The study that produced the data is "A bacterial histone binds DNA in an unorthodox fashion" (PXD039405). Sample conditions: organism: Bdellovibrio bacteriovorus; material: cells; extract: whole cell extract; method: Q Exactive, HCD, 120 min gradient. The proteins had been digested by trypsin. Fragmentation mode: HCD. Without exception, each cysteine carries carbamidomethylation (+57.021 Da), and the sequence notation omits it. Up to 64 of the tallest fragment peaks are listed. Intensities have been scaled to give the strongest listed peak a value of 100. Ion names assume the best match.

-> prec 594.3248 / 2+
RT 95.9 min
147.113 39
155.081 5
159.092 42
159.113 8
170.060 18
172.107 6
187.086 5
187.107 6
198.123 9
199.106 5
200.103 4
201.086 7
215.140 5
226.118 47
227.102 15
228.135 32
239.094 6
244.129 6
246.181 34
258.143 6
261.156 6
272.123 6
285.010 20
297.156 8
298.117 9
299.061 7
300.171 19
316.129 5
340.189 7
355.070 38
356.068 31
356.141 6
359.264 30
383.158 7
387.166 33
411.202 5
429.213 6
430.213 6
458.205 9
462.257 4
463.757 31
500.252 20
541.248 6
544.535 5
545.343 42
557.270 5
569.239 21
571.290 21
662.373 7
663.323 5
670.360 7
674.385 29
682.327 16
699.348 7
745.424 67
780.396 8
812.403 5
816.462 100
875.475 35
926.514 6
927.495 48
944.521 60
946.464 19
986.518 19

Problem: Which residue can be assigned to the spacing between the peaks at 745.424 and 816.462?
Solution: They sit 71.038 apart, and that matches alanine (A) (residue mass 71.037).

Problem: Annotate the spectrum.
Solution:
y1	147.113
imm(W)	159.092
internal SV-CO	159.113
internal QA-CO	172.107
internal SV	187.107
internal QA	200.103
internal AE	201.086
b3-H2O	226.118
internal VQ	228.135
b3	244.129
y2	246.181
internal AAE	272.123
internal EW-H2O	298.117
internal WL	300.171
internal EW	316.129
y3	359.264
internal AEW	387.166
internal EWL-H2O	411.202
internal EWL	429.213
internal AAEW	458.205
y8-H2O(2+)	463.757
internal AEWL	500.252
y4	545.343
y5	674.385
y6	745.424
y7	816.462
y8-H2O	926.514
y8-NH3	927.495
y8	944.521

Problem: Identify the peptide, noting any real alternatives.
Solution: GSVQAAEWLVK (99%)